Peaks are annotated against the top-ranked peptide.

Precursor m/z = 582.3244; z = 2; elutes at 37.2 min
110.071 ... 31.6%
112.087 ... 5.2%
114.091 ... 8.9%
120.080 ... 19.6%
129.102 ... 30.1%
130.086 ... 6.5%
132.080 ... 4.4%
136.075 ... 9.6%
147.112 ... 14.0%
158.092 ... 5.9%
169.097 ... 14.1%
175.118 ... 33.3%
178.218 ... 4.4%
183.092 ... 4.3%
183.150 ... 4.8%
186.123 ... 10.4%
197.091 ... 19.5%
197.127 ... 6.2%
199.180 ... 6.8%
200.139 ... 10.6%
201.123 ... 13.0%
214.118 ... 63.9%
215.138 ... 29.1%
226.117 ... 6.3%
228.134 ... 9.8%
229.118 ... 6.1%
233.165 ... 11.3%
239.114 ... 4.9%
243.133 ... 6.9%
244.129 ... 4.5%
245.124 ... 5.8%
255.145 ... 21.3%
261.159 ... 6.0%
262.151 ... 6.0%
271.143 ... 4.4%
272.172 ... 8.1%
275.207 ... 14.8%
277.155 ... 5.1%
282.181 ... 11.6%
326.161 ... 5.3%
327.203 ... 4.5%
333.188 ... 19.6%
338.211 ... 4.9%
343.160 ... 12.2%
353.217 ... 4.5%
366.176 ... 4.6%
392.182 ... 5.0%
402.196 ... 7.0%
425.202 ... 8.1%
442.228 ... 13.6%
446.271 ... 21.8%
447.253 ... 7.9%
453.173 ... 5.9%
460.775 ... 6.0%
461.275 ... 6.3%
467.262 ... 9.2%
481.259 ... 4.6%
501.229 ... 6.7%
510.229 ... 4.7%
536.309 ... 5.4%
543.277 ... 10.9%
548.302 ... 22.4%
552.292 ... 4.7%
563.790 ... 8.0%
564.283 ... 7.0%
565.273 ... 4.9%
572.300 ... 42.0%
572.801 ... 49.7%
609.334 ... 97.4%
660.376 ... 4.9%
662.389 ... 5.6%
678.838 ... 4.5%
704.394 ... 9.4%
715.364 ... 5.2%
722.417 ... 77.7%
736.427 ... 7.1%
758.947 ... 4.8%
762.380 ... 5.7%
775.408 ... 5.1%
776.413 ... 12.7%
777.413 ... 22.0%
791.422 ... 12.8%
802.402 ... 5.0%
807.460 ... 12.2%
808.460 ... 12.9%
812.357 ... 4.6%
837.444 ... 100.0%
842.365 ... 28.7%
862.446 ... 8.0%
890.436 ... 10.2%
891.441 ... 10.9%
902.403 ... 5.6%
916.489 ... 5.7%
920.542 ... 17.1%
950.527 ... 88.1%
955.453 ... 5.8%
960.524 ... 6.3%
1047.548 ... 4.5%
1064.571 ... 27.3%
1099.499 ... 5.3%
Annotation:
m/z 837.44: y7+
m/z 609.33: y5+
m/z 950.53: y8+
m/z 722.42: y6+
m/z 214.12: b2+
m/z 175.12: y1+
m/z 1064.57: y9+
m/z 446.27: y4+
m/z 333.19: y3+
m/z 197.09: b2-NH3+
m/z 442.23: b4+
m/z 201.12: int(LD-CO)
m/z 343.16: int(NLD)
m/z 200.14: int(NL-CO)
m/z 186.12: a2+
m/z 228.13: int(NL)
m/z 136.08: Y immonium
m/z 425.20: b4-NH3+
m/z 461.28: int(IYLA)
m/z 229.12: int(LD)
m/z 262.15: y2+
m/z 158.09: y1-NH3+
m/z 245.12: y2-NH3+
m/z 112.09: R-NH3 immonium
m/z 277.16: int(IY)
m/z 392.18: int(DIY)
m/z 327.20: b3+
m/z 1047.55: y9-NH3+
Top candidate: VNLDIYLASR, 99%
Modifications: none
Chemical formula: C52H86N14O16
Theoretical neutral mass: 1162.6346 Da
Share of listed intensity explained: 48%
Cleavages seen: 9 of 9
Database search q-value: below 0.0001
From protein: Porin (Fjoh_1779, A5FJ03)
Protein's organism: Flavobacterium johnsoniae
Stretches of unproven order: none

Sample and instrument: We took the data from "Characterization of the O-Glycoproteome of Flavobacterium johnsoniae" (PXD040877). Sample: Flavobacterium johnsoniae UW101. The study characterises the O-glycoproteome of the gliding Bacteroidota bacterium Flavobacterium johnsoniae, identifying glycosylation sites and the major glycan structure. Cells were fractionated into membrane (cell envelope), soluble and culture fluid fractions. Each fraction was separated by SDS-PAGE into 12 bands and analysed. Sample conditions: strain: UW101; extract: SDS-PAGE gel bands, trypsin digest. The digesting enzyme was trypsin. MS/MS acquired on Orbitrap Fusion Lumos.